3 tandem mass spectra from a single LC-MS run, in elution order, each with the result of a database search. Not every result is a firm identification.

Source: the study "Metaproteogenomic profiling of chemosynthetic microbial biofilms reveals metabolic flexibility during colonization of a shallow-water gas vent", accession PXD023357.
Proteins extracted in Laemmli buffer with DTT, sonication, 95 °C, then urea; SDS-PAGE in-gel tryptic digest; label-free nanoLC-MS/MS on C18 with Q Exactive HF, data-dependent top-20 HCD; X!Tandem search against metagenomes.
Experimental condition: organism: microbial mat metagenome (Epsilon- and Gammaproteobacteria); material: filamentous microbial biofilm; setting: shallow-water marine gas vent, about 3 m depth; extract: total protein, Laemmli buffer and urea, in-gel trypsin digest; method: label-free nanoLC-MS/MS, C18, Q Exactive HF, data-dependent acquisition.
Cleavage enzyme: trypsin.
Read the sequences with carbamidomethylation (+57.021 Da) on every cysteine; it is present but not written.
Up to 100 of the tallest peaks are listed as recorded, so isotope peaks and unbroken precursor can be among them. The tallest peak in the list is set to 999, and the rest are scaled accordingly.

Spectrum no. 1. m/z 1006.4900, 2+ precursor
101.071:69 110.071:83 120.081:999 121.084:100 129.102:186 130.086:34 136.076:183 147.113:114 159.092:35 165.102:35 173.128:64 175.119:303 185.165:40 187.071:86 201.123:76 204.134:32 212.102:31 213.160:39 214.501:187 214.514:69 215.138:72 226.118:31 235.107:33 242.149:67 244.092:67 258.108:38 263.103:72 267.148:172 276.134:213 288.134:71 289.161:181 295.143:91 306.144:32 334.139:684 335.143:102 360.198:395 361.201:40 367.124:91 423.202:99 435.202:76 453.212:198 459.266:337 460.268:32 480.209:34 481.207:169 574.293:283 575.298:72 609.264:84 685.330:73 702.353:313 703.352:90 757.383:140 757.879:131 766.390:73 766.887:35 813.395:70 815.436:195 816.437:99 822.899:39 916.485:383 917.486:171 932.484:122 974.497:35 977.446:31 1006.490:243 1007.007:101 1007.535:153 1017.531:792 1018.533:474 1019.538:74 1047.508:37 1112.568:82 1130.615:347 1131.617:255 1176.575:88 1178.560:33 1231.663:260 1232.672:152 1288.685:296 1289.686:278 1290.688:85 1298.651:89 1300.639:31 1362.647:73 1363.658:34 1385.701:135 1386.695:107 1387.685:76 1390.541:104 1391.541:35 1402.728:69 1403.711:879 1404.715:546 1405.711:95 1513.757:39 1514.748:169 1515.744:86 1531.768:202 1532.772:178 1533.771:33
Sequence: ADFFQN(+0.98)GTITTLQDVANR
Confidence: good
Also possible: -
Elemental formula: C87H134N24O31
Peaks accounted for: 120.081: immonium F, 1403.711: y13, 1017.531: y9, 334.139: b3, 1404.715: y13 13C, 1018.533: y9 13C, 360.198: y3, 916.485: y8, 1130.615: y10, 459.266: y4, 702.353: y6, 175.119: y1, 1288.685: y12, 574.293: y5, 1289.686: y12 13C, 1231.663: y11, 1131.617: y10 13C, 1006.490: prec++, 276.134: internal-FQ, 1531.768: y14, 453.212: a4, 815.436: y7, 289.161: y2, 1532.772: y14 13C, 267.148: internal-FF-CO, 917.486: y8 13C, 1514.748: y14-NH3, 481.207: b4, 1232.672: y11 13C, 757.383: y14-H2O++, 1385.701: y13-H2O, 757.879: y14-H2O++ 13C, 1386.695: y13-H2O 13C, 335.143: b3 13C, 121.084: immonium F 13C, 816.437: y7 13C, 423.202: internal-FFQ, 1405.711: y13 13C2, 295.143: internal-FF, 703.352: y6 13C, 187.071: b2, 1515.744: y14-NH3 13C, 1290.688: y12 13C2, 609.264: b5, 1019.538: y9 13C2, 766.390: y14++, 685.330: y6-NH3, 263.103: internal-DF, 575.298: y5 13C, 215.138: internal-TI, 101.071: immonium Q, 244.092: internal-QN(+0.98), 242.149: internal-LQ, 361.201: y3 13C, 1513.757: y14-H2O, 766.887: y14++ 13C, 235.107: internal-DF-CO, 1533.771: y14 13C2, 460.268: y4 13C, 306.144: a3

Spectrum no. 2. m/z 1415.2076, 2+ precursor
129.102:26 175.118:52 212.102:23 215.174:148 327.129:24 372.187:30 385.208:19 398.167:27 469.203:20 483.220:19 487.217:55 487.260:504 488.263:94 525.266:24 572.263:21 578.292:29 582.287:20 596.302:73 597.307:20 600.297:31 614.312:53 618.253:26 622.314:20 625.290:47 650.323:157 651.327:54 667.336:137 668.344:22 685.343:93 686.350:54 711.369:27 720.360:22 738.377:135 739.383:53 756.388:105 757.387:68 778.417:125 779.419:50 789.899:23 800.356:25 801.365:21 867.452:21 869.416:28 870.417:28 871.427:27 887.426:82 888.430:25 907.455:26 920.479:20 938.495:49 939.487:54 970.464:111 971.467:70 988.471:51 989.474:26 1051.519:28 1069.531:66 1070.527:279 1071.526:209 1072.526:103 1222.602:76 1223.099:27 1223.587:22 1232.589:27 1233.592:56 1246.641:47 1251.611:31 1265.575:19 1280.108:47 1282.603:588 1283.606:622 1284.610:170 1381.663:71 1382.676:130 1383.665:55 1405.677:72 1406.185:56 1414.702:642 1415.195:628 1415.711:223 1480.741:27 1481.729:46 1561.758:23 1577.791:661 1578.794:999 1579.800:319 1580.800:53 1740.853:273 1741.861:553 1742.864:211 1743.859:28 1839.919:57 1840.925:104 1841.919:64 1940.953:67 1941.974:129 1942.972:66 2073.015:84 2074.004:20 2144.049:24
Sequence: GVLN(+0.98)GTAAAMTVYPVVPDYEKYPGTGR picked at isotope +2
Confidence: good
Also possible: -
Elemental formula: C127H195N31O40S
Peaks accounted for: 1578.794: y14 13C, 1577.791: y14, 1283.606: y11 13C, 1282.603: y11, 1741.861: y15 13C, 487.260: y5, 1579.800: y14 13C2, 1070.527: y9, 1740.853: y15, 1742.864: y15 13C2, 1071.526: y9 13C, 1284.610: y11 13C2, 650.323: y6, 667.336: b8-H2O, 738.377: b9-H2O, 1382.676: y12 13C, 778.417: y7, 970.464: b11-H2O, 756.388: b9, 1840.925: y16 13C, 1072.526: y9 13C2, 488.263: y5 13C, 685.343: b8, 887.426: b10, 596.302: b7-H2O, 1405.677: prec-NH3++, 1381.663: y12, 971.467: b11-H2O 13C, 757.387: b9 13C, 1940.953: y17, 1069.531: b12-H2O, 1841.919: y16 13C2, 1839.919: y16, 1233.592: b13-H2O 13C, 1406.185: prec-NH3++ 13C, 686.350: b8 13C, 651.327: y6 13C, 739.383: b9-H2O 13C, 1580.800: y14 13C3, 614.312: b7, 175.118: y1, 988.471: b11, 779.419: y7 13C, 869.416: b10-H2O, 1743.859: y15 13C3, 870.417: b10-H2O 13C, 1232.589: b13-H2O, 1480.741: y13, 871.427: b10-H2O 13C2, 129.102: a2, 907.455: y8, 989.474: b11 13C, 888.430: b10 13C, 525.266: b6-H2O, 668.344: b8-H2O 13C, 597.307: b7-H2O 13C, 385.208: b4, 1265.575: y11-NH3

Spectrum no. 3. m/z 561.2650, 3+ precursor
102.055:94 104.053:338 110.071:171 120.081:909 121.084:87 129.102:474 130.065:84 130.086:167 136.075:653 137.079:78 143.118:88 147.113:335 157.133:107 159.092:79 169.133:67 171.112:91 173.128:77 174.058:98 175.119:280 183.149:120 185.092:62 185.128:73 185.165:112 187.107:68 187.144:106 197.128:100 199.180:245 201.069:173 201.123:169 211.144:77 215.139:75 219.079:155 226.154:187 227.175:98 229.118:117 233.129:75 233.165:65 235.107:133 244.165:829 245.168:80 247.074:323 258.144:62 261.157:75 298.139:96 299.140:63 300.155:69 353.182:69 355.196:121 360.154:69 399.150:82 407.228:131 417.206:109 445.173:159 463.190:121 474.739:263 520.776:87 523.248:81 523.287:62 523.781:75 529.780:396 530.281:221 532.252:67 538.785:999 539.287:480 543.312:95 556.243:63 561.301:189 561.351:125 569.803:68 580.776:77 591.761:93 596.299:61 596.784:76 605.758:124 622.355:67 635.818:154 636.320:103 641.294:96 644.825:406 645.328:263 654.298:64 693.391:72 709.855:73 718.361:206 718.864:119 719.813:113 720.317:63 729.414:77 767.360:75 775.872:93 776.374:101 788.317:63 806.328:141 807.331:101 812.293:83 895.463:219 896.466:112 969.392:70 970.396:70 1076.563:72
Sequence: unidentified